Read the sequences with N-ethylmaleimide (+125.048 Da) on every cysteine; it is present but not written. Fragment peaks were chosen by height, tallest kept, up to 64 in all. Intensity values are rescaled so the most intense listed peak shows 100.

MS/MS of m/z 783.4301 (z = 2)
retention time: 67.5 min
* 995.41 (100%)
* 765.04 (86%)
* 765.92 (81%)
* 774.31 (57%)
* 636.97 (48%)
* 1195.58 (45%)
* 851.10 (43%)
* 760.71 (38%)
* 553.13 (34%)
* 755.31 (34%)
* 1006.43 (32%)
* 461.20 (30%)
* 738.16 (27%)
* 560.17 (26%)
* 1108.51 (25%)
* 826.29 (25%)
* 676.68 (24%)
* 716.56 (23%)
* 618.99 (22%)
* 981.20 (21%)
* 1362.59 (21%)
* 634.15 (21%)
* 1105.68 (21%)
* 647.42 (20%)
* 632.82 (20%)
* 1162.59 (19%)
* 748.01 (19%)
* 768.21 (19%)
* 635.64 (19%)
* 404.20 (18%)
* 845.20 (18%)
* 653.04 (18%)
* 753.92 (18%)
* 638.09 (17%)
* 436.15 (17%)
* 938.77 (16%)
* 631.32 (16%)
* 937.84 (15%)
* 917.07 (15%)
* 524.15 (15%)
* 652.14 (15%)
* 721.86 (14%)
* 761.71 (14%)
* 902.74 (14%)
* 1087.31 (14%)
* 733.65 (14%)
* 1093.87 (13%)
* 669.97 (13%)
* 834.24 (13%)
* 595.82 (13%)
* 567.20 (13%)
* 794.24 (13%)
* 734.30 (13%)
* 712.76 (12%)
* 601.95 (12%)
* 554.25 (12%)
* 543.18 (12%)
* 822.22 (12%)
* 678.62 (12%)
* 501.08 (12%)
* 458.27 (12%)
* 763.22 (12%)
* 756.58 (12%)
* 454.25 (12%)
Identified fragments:
404.20  y4
461.20  y5 +G
560.17  y6 +V
631.32  y7 +A
794.24  y8 +Y
995.41  y11 +GSG
1108.51  y12 +I
1195.58  y13 +S
755.31  y16++ +TLV
458.27  b5
1006.43  b11
1162.59  b13 +VG
1362.59  b15 +TV
543.18  y6-NH3 or a6
774.31  parent-H2O++
Rank 1: GTLVSIGSGYAVGTVGK
Chance of being right: 99%
Mods: none
Elemental formula: C69H116N18O23
Error: -0.3 ppm
Bonds covered: 10 of 16
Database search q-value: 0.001
Precursor neutral mass: 1564.846 Da
Residues whose order the peaks leave open: T2-V4, G7-G9, T14-V15, G16-K17

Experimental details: Enzymatic digestion was performed using trypsin. The spectra come from Orbitrap Fusion Lumos, and fragmentation was by CID. MS2 resolution: low (0.5 m/z tolerance).